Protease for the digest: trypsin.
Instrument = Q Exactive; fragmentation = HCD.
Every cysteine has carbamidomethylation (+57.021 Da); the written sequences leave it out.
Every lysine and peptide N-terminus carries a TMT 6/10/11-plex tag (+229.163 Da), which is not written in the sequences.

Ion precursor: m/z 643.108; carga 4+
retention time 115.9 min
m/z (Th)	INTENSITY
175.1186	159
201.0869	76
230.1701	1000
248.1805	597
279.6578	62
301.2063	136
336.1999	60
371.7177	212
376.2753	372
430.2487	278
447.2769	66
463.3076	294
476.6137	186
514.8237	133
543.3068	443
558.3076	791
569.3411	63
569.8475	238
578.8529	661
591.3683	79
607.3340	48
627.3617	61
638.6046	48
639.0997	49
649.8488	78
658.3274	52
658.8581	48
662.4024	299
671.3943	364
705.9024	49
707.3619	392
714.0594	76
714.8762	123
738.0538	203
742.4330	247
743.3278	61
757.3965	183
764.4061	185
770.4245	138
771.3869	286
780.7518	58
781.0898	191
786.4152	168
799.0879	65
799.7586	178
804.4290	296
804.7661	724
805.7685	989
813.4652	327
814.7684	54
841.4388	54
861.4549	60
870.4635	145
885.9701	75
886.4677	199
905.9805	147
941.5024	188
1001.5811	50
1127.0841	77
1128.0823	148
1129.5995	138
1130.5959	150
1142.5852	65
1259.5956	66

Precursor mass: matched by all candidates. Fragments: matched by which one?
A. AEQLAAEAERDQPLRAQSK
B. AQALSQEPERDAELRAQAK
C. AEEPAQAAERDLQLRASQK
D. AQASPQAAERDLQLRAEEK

The answer is AEQLAAEAERDQPLRAQSK, option A.

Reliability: 99%
Fragment assignments: [(230.1701, "tag ion"), (558.3076, "b3"), (578.8529, "y8^2"), (543.3068, "y12^3"), (707.3619, "b11^2"), (376.2753, "y1"), (671.3943, "b4"), (813.4652, "b6"), (662.4024, "y4"), (463.3076, "y2"), (771.3869, "b12^2"), (430.2487, "b2"), (742.4330, "b5"), (569.8475, "y8-H2O^2"), (941.5024, "y15-NH3^2"), (476.6137, "y10^3"), (905.9805, "y14-NH3^2"), (870.4635, "y13-NH3^2"), (770.4245, "y11-NH3^2"), (301.2063, "b1"), (514.8237, "y7^2"), (591.3683, "y3"), (649.8488, "b10^2"), (714.0594, "y17^3"), (201.0869, "internal-AE"), (1142.5852, "b9"), (627.3617, "y9-H2O^2"), (705.9024, "y10-NH3^2"), (638.6046, "prec-H2O^4")]